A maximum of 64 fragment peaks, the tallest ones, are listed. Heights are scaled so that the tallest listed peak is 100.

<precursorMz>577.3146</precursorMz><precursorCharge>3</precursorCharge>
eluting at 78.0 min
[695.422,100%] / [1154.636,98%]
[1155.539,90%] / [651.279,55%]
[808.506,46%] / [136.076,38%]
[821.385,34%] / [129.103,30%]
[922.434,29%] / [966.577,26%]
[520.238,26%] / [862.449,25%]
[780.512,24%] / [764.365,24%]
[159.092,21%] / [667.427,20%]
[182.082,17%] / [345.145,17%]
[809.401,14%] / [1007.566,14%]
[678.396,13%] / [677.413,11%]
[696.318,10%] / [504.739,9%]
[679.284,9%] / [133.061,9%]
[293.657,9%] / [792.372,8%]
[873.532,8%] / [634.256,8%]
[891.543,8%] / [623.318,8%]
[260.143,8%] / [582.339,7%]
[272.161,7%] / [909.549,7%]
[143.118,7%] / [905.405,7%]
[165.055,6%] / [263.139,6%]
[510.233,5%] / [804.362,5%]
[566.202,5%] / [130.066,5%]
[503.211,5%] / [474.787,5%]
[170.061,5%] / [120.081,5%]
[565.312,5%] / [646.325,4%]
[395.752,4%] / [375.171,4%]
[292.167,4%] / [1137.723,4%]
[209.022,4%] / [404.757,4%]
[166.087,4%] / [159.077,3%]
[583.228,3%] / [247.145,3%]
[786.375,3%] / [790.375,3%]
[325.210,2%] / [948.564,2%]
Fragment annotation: {"y(1) +N": 133.061, "y(5)": 520.238, "y(6) +M": 651.279, "y(7) +I": 764.365, "y(8) +G": 821.385, "y(9) +T": 922.434, "b(5)": 582.339, "b(6) +L": 695.422, "b(7) +I": 808.506, "b(7) 2+": 404.757, "b(8) +T": 909.549, "b(9) +G": 966.577, "y(5)-NH3": 503.211, "y(6)-NH3": 634.256, "y(8)-NH3": 804.362, "y(9)-NH3": 905.405, "b(5)-NH3": 565.312, "b(6)-H2O": 677.413, "b(6)-NH3": 678.396, "b(7)-H2O 2+": 395.752, "b(8)-H2O": 891.543, "b(9)-H2O": 948.564, "b(9)-H2O 2+": 474.787, "a(6)": 667.427, "a(7)": 780.512, "int. TG": 159.077, "int. MK": 260.143, "int. ITG": 272.161, "int. MKD": 375.171}
Candidate: QLRPSLITGIMKDSGN - 0.99
Chemical formula: C73H128N22O24S | Calculated monoisotopic mass: 1728.9193 Da | Intensity explained: 50% | Backbone bonds with an ion: 8 of 15 | Protein: Glutathione S-transferase kappa 1 (GSTK1, Q9Y2Q3) | Residues: 38-53 | Taxon: Homo sapiens | Precursor neutral mass: 1728.922 Da

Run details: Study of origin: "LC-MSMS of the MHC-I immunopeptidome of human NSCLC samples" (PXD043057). Sample origin: Homo sapiens. Sample conditions: material: lung tumor tissue; clinical group: non-small cell lung carcinoma; extract: MHC class I immunoprecipitation (W6/32), eluted peptides. Sample preparation did not include digestion with a protease. Measured on orbitrap.